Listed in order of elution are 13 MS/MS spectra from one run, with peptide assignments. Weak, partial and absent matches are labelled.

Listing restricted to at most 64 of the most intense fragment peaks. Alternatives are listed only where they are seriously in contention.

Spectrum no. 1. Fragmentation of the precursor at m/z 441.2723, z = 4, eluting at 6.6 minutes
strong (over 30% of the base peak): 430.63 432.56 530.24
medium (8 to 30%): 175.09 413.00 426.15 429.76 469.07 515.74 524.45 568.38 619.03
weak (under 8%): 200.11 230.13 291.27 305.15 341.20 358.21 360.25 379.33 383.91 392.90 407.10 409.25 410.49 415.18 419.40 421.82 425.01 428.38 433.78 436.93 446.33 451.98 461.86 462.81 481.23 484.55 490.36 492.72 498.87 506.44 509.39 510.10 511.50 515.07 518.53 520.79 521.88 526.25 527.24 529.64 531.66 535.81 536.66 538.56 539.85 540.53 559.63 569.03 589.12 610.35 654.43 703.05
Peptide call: unidentified

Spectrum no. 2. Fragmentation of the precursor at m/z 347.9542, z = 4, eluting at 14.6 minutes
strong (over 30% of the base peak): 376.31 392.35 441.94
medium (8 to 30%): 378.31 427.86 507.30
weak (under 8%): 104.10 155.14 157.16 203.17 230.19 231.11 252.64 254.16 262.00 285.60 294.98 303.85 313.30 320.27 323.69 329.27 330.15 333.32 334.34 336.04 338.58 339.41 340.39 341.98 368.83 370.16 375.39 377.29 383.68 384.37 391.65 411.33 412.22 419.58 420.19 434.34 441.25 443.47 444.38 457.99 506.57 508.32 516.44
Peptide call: [TMT6plex]-MREHVMK[TMT6plex] [toss-up, 60%]
Marked peaks: 376.31 (y1), 507.30 (y2), 392.35 (b4^2), 441.94 (b5^2), 427.86 (y5-H2O^2), 377.29 (y1+i), 508.32 (y2+i)

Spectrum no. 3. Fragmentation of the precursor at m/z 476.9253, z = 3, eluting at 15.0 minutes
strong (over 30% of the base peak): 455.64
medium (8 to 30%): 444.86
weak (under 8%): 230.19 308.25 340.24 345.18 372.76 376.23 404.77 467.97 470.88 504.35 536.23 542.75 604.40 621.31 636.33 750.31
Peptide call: [TMT6plex]-DFEEM[Oxidation]RK[TMT6plex] [very likely, 85%]
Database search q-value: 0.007 | Order not fixed by the main ion series: D1-E3, M5-K7
Marked peaks: 340.24 (y3^2), 404.77 (y4^2), 621.31 (b3), 750.31 (b4), 470.88 (precursor-H2O^3)

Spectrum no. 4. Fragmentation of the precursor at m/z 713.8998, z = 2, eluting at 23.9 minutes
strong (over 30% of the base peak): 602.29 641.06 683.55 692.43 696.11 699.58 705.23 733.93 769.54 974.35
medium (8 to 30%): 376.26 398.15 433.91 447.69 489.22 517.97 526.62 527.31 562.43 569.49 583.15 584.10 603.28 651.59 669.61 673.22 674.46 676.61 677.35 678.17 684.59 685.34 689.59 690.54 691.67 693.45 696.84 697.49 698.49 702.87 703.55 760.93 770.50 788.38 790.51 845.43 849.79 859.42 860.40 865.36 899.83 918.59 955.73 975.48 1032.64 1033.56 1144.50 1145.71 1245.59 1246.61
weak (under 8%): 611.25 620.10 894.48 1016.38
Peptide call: no confident match

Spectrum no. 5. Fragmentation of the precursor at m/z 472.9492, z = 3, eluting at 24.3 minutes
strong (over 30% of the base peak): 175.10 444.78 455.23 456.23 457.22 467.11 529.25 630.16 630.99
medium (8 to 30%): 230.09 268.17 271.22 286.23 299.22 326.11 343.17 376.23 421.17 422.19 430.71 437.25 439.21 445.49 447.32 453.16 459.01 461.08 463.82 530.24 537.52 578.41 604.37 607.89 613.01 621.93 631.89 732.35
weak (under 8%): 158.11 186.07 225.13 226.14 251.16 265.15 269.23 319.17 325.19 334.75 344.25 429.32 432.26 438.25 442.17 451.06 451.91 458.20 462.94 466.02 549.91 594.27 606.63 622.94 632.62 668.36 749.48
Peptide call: [TMT6plex]-NIFQRPLGSR [near certain, 98%]
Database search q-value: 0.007 | Order not fixed by the main ion series: I2-F3
Marked peaks: 175.10 (y1), 319.17 (y3), 432.26 (y4), 529.25 (y5), 265.15 (y5^2), 343.17 (y6^2), 537.52 (y9^2), 604.37 (b3), 732.35 (b4), 444.78 (b5^2), 549.91 (b7^2), 578.41 (b8^2), 621.93 (b9^2), 158.11 (y1-NH3), 439.21 (b2-H2O), 613.01 (b9-H2O^2), 429.32 (a2), 467.11 (precursor-H2O^3), 530.24 (y5+i)

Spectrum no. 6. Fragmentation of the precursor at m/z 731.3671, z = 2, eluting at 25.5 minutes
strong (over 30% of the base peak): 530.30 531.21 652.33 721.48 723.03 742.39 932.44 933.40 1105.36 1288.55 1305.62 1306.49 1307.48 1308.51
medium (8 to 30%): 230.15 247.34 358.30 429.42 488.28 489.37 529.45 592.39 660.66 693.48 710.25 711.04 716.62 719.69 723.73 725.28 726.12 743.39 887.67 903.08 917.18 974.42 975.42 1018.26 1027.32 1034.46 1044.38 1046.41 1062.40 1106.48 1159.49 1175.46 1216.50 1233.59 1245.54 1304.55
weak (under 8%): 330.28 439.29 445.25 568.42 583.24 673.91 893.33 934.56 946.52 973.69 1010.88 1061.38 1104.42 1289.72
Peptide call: [TMT6plex]-QGDSC[Nethylmaleimide]ESIIR [toss-up, 45%]
Marked peaks: 488.28 (y4), 932.44 (y7), 1104.42 (y9), 358.30 (b1), 530.30 (b3), 974.42 (b6), 1061.38 (b7), 1044.38 (b7-NH3), 330.28 (a1), 946.52 (a6)

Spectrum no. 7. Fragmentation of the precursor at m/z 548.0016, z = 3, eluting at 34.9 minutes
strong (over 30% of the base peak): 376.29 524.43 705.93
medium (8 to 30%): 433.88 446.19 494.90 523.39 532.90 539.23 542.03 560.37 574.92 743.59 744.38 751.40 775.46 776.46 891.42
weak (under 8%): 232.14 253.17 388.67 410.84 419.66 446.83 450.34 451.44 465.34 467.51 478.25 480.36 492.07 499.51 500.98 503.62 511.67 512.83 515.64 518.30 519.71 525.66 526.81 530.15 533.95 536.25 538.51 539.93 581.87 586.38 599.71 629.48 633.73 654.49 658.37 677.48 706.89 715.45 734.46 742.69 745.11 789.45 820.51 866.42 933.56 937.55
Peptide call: [TMT6plex]-TPHRVAFVEK[TMT6plex] [toss-up, 60%]
Marked peaks: 376.29 (y1), 751.40 (y4), 539.23 (y7^2), 820.51 (b5), 410.84 (b5^2), 891.42 (b6), 446.19 (b6^2), 586.38 (y3-H2O), 560.37 (b8-H2O^2), 542.03 (precursor-H2O^3)

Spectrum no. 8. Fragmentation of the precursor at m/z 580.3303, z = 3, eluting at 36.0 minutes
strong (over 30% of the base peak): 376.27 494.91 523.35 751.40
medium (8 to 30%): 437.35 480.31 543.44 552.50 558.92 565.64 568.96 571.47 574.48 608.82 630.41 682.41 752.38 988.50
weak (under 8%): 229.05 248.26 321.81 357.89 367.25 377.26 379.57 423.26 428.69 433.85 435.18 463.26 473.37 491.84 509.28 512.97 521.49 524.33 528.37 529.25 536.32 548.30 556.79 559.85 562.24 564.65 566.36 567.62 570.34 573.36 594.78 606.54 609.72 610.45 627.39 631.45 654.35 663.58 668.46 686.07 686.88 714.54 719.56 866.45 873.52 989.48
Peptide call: no confident match

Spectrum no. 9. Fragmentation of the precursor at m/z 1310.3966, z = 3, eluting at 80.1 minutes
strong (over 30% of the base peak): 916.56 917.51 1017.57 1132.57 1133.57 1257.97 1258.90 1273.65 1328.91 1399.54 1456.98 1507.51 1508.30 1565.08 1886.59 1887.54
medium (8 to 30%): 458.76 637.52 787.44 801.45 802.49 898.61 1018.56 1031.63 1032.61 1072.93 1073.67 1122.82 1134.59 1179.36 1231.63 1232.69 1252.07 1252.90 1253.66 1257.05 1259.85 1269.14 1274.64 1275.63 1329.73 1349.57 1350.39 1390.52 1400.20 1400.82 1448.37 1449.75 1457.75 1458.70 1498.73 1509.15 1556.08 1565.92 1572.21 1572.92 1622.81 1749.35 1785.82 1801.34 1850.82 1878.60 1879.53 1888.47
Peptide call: unknown

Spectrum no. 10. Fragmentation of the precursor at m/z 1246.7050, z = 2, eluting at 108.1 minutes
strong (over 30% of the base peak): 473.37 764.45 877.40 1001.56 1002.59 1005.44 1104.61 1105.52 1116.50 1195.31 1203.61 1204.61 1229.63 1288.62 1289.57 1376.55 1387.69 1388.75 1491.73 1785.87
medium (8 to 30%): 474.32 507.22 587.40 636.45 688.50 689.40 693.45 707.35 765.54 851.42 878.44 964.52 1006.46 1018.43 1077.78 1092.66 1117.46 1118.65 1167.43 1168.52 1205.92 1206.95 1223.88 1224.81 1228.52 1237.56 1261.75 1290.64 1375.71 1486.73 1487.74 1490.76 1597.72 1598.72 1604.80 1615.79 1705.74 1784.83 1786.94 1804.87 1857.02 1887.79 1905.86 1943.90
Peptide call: [TMT6plex]-SK[TMT6plex]LTLDGDTVDSITPDK[TMT6plex] [long shot, 35%]
Marked peaks: 1376.55 (y11), 1491.73 (y12), 1604.80 (y13), 1705.74 (y14), 1001.56 (b5), 1116.50 (b6), 1288.62 (b8), 1785.87 (b13-H2O), 1887.79 (b14-NH3), 1237.56 (precursor-H2O^2), 1117.46 (b6+i)

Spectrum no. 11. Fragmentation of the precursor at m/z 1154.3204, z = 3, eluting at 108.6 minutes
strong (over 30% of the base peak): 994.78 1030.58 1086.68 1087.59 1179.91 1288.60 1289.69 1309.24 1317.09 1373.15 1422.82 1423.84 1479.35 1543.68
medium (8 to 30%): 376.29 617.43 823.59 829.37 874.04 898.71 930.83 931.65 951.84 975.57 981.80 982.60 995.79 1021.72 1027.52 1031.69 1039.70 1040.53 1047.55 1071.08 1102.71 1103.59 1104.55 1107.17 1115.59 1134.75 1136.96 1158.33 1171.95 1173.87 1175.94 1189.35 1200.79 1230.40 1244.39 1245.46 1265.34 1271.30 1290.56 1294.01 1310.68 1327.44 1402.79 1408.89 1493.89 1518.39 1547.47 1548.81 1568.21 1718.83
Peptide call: unidentified

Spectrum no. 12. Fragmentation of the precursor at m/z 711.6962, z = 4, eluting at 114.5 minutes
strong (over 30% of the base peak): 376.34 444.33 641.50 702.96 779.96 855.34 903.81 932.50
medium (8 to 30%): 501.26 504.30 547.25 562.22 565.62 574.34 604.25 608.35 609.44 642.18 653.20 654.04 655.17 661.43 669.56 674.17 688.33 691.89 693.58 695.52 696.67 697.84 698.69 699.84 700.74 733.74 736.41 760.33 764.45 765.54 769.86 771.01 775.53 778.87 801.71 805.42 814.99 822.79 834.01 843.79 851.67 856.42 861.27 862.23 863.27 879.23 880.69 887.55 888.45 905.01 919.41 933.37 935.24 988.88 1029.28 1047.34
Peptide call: none found

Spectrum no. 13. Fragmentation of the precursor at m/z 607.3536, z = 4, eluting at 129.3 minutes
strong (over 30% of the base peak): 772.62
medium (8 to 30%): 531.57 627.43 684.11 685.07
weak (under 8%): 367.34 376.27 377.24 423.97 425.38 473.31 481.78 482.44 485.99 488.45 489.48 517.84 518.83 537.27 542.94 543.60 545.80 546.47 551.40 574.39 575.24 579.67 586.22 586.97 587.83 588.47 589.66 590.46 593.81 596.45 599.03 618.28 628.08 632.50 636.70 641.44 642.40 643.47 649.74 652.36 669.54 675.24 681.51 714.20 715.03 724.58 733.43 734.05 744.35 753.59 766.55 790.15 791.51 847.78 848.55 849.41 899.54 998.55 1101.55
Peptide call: [TMT6plex]-SVVNM[Oxidation]ADVIYK[TMT6plex]DQLK[TMT6plex] [long shot, 30%] or [TMT6plex]-HLVGLWTADNTTATNLLK[TMT6plex] [long shot, 10%]
Different peptides fit this precursor.
Marked peaks (first sequence): 376.27 (y1), 899.54 (y11^2), 481.78 (b7^2), 531.57 (b8^2), 587.83 (b9^2), 669.54 (b10^2), 377.24 (y1+i)

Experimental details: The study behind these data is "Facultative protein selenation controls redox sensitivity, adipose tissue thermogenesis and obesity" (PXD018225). Sample species: Mus musculus. The study developed a mass spectrometric method to detect selenium incorporated into proteins in place of sulfur, focusing on thermogenic adipose tissue in mice. It examined facultative selenocysteine incorporation at cysteine sites such as UCP1 C253 and the effect of dietary selenium supplementation. Peptides were produced with trypsin as the protease. The spectra come from LTQ Orbitrap Velos, and fragmentation was by CID. Fragments were measured at unit resolution, so match them within 0.5 m/z.